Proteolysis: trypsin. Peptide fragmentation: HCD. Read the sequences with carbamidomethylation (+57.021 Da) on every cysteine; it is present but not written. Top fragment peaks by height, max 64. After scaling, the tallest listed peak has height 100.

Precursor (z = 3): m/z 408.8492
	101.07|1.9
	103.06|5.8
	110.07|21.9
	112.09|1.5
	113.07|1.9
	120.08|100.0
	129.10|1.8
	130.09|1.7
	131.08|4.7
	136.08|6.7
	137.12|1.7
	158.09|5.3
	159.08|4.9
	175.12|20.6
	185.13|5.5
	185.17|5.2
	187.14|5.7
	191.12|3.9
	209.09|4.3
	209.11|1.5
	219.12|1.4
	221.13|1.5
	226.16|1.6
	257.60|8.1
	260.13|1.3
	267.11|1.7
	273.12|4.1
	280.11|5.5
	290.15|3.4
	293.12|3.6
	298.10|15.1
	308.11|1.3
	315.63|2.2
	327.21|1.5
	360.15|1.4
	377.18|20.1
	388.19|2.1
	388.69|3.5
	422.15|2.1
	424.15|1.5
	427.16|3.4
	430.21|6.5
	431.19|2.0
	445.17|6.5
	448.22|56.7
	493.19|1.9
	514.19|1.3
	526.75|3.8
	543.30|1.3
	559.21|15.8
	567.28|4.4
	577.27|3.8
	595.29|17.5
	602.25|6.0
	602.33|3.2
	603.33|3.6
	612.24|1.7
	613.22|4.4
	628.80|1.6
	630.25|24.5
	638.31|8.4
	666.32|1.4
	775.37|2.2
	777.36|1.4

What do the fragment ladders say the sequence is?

Taking the precursor at m/z 408.8492 with its charge of 3+, we get a neutral mass of 1223.526 Da.

Beginning at water plus a proton (19.018), read the y ions from the C-terminus:
y1 175.12: +156.10 = R
y2 290.15: +115.03 = D
y3 377.18: +87.03 = S
y4 448.22: +71.04 = A
y5 595.29: +147.07 = F
y6 666.32: +71.03 = A
Whole peptide (MH+) minus the last y ion: 558.21 = a gap, not read here

b ions: N-terminus first, starting mass one proton (1.007):
b2 298.10: +297.09 = tentatively C(+57.02) + H, order unknown
b3 445.17: +147.07 = F
b4 559.21: +114.04 = N
b5 630.25: +71.04 = A

Reading, N- to C-terminus: [297.09 Da]FNAFASDR (unresolved stretches are given as masses).

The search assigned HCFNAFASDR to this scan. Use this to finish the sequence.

297.09 = HC(+57.02) (calculated 297.090)
Whole peptide: calculated 1223.514 Da, measured 1223.526.

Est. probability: 0.99
Interpreted peaks:
175.12 y1
290.15 y2
377.18 y3
448.22 y4
595.29 y5
666.32 y6
298.10 b2
445.17 b3
559.21 b4
280.11 b4^2+
630.25 b5
315.63 b5^2+
158.09 y1-NH3
273.12 y2-NH3
360.15 y3-NH3
430.21 y4-H2O
431.19 y4-NH3
577.27 y5-H2O
427.16 b3-H2O
612.24 b5-H2O
613.22 b5-NH3
602.25 a5
131.08 int. AS-CO
159.08 int. AS
191.12 int. AF-CO
219.12 int. AF
422.15 int. CFN
493.19 int. CFNA
110.07 imm H
112.09 imm R-NH3
120.08 imm F